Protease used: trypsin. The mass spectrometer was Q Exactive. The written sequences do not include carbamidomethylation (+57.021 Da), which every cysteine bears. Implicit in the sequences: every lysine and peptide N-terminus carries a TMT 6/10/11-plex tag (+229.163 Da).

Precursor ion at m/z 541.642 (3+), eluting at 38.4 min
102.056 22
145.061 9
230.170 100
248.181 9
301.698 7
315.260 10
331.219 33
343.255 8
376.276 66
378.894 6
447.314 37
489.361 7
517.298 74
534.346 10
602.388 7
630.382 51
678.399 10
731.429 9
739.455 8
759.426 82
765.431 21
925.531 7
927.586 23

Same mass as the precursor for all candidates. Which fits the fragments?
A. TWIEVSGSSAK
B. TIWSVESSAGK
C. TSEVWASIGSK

A = TWIEVSGSSAK.

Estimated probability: 0.99
Peak annotations:
| m/z | ion |
|---|---|
| 102.056 | E immonium |
| 145.061 | int(SG) |
| 230.170 | whole tag |
| 331.219 | b1 |
| 376.276 | y1 |
| 447.314 | y2 |
| 517.298 | b2 |
| 534.346 | y3 |
| 602.388 | a3 |
| 630.382 | b3 |
| 678.399 | y5 |
| 731.429 | a4 |
| 759.426 | b4 |
| 765.431 | y6 |